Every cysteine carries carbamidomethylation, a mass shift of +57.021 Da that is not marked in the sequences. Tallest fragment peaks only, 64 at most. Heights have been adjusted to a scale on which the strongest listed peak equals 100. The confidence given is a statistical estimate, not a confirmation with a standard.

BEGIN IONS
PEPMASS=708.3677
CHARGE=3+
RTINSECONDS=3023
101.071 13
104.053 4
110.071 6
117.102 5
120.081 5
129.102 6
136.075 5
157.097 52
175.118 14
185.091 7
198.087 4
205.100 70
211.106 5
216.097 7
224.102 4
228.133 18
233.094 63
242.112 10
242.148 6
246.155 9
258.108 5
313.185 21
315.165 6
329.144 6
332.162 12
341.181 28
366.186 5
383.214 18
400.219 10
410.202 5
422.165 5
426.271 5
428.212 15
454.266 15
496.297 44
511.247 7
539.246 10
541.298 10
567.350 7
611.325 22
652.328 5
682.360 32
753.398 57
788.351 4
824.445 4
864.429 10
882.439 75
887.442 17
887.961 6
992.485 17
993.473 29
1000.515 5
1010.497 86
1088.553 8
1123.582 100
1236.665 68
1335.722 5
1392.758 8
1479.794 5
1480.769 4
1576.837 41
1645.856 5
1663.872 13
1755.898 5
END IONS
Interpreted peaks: 101.071 (immonium Q), 104.053 (immonium M), 110.071 (immonium H), 129.102 (internal GV-CO), 157.097 (internal GV), 175.118 (y1), 185.091 (internal SP), 198.087 (internal QS-H2O), 205.100 (a2), 216.097 (internal QS), 224.102 (internal PSG-H2O), 228.133 (internal VQ), 233.094 (b2), 242.112 (internal PSG), 242.148 (internal LQ), 246.155 (y2), 258.108 (internal QE), 315.165 (internal VQS), 329.144 (internal QEA), 332.162 (b3), 341.181 (internal PSGV), 366.186 (y3-NH3), 383.214 (y3), 454.266 (internal PSGVI), 496.297 (y4), 567.350 (internal PSGVIL), 611.325 (y5), 682.360 (y6), 753.398 (y7), 788.351 (b8), 864.429 (y8-H2O), 882.439 (y8), 887.961 (y17-NH3++), 992.485 (y9-H2O), 993.473 (y9-NH3), 1000.515 (b10), 1010.497 (y9), 1123.582 (y10), 1236.665 (y11), 1335.722 (y12), 1392.758 (y13), 1479.794 (y14), 1576.837 (y15), 1645.856 (y16-H2O), 1663.872 (y16)
Putative peptide: TMVQSPSGVILQEAADIHAR
Confidence: 99%
Competing matches: none
Modified residues: none | Theoretical neutral mass: 2122.0841 Da | Precursor mass error: -1.3 ppm | From protein: Desmoplakin (Dsp, E9Q557) | Species: Mus musculus | Neutral mass: 2122.081 Da | Order taken from the database: T1-M2

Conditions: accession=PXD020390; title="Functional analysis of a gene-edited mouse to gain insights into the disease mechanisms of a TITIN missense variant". The specimen is from Mus musculus. Conditions of this sample: material: heart. Proteins were digested with trypsin. Acquisition was done on Q Exactive.